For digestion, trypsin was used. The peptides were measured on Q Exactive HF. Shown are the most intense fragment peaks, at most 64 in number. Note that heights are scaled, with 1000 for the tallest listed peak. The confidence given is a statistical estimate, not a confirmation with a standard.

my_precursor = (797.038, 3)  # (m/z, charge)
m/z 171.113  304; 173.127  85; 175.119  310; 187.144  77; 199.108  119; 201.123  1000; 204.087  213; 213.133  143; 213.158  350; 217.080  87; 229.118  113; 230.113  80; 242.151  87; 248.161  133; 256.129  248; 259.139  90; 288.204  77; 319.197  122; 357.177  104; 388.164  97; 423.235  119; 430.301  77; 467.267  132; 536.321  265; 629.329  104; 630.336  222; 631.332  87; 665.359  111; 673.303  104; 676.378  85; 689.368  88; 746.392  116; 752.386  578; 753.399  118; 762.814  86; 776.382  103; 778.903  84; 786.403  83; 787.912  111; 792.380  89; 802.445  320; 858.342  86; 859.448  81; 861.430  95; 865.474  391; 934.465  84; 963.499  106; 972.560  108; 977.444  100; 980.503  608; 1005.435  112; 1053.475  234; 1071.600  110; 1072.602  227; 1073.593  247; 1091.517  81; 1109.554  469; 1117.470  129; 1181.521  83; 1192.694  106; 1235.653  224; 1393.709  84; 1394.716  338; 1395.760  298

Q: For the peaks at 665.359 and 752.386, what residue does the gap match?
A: With a residue mass of 87.032, serine (S) matches the gap of 87.027.

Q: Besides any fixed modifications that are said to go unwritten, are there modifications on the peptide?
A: The answer is yes: oxidation on M9.

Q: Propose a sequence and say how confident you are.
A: DLNDERDFM(+15.99)KEDISELFTR
Reliability: 99%
Other possibilities: none

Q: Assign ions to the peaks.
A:
y1	175.119
y3	423.235
y4	536.321
y5	665.359
y6	752.386
y7	865.474
y8	980.503
y9	1109.554
b2	229.118
b7	858.342
b8	1005.435
b12^2	762.814
y2-NH3	259.139
y9-H2O	1091.517
a2	201.123

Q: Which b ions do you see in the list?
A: b2, b7, b8 and b12.

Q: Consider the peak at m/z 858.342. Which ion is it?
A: m/z: 858.342 | Ion: b7 | Description: the first 7 residues (DLNDERD), charge 1+

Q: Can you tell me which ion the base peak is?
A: The ion a2 gives the peak at m/z 201.123; it corresponds to the first 2 residues (DL), charge 1+, minus CO.

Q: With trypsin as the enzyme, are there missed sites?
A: Number missed: 2, directly after R6 and K10.